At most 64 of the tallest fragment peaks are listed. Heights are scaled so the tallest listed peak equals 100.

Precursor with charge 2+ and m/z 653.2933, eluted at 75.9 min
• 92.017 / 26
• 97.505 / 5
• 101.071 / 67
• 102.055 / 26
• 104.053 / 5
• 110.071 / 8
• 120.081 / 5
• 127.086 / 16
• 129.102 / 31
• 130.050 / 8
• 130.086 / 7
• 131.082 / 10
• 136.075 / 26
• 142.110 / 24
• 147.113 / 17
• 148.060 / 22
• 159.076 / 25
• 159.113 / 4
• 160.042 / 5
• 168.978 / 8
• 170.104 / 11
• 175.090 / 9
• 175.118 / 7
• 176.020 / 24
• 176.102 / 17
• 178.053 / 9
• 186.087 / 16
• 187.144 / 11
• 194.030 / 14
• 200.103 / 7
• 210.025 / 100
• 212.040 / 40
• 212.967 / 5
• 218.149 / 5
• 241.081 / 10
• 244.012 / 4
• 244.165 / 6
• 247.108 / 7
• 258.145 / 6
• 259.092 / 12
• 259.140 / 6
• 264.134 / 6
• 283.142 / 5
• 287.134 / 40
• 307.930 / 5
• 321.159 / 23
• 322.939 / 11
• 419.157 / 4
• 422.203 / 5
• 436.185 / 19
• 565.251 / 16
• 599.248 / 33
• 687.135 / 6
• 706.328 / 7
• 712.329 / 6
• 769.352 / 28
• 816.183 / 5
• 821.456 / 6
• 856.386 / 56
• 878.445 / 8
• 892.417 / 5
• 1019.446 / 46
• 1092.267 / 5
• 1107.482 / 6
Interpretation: TGQYSGIYDCAK 99%
Error: +1.0 ppm
Backbone bonds with an ion: 10 of 11
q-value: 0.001
Precursor neutral mass: 1304.572 Da
Order taken from the database: T1-G2
Interpreted peaks: {"y1": 147.11, "y2": 218.15, "y3": 321.16, "y4": 436.19, "y5": 599.25, "y6": 712.33, "y7": 769.35, "y8": 856.39, "y9": 1019.45, "b2": 159.08, "b3": 287.13, "y1-H2O": 129.10, "y1-NH3": 130.09, "y4-NH3": 419.16, "y10-H2O++": 565.25, "a2": 131.08, "a3": 259.14, "int. SGI": 258.15, "Imm-Q": 101.07, "Imm-Y": 136.08}

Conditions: Organisms in this study: Homo sapiens and Mus musculus. enzyme=trypsin. MS used: Q Exactive.